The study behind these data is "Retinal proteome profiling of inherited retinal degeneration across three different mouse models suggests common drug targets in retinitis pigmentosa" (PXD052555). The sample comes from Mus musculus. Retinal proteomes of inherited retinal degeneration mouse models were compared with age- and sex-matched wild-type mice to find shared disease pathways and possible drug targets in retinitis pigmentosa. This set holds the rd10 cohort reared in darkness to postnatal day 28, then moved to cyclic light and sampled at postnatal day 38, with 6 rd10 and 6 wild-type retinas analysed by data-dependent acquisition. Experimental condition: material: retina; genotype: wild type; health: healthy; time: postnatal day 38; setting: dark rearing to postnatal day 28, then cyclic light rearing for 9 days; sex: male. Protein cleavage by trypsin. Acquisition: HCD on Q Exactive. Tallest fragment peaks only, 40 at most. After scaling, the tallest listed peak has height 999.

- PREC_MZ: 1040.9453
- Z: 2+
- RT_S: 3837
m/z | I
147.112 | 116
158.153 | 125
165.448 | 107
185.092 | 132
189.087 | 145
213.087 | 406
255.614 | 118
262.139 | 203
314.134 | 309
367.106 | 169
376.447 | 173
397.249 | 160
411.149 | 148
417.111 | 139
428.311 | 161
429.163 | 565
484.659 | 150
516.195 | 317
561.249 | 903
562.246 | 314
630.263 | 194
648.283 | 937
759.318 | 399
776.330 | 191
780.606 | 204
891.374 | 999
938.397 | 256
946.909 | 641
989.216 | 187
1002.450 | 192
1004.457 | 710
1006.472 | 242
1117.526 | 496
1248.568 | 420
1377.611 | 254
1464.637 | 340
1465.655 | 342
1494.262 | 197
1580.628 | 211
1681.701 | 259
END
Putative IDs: {"TSPDTDSEMLIDQSPSDDK": "99%"}
Calculated monoisotopic mass: 2079.8790 Da | Precursor error: -1.4 ppm | Matched intensity: 71% | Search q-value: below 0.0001
Annotated peaks:
147.112 y1
262.139 y2
561.249 y5
648.283 y6
776.330 y7
891.374 y8
1004.457 y9
1117.526 y10
1248.568 y11
1377.611 y12
1464.637 y13
946.909 y17 2+
189.087 b2
630.263 y6-H2O
759.318 y7-NH3
938.397 y17-NH3 2+
185.092 int. SP
213.087 int. PD
314.134 int. PDT
429.163 int. PDTD
516.195 int. PDTDS